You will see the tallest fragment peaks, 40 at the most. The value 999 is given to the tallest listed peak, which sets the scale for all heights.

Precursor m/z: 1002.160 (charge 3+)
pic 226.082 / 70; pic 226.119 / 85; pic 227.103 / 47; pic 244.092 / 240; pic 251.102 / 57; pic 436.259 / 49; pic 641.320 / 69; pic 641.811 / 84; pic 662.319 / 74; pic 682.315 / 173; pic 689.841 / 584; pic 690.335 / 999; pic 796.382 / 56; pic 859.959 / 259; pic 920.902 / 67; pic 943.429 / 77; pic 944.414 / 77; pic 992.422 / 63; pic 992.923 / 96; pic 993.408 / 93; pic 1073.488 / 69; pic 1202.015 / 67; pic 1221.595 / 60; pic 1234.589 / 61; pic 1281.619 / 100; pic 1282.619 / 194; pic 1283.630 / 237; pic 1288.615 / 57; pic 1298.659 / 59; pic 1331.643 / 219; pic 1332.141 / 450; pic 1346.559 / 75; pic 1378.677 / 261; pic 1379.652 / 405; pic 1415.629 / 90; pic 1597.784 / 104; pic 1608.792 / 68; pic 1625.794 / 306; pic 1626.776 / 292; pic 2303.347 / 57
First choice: ENVPENSRPATGYPLPPQIFNESQYR via the M+1 peak
Conf.: highly likely
Modifications: none | Molecular formula: C133H199N37O43 | Monoisotopic mass: 3002.4522 Da | Source protein: Adapter SH3BGRL (SH3BGRL, O75368) | Position in protein: 51-76 | Protein's organism: Homo sapiens | Residues the ladder does not order: E1-N2, V3-P4, E5-L15, P17-I19, F20-N21, E22-R26
Labelled peaks:
226.082  b_2-H2O
244.092  b_2
641.320  y_10(2+)
682.315  y_5
689.841  y_11(2+)
943.429  y_7
1234.589  b_12-H2O
1281.619  y_10
1282.619  y_22(2+)
1378.677  y_11
1625.794  b_15

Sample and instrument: The biological source of the sample is Homo sapiens. Recorded for this sample: material: saphenous vein tissue; clinical group: varicose vein; extract: 0.5 M NaCl extract. Peptides were generated by digestion with trypsin. MS/MS fragmentation: HCD.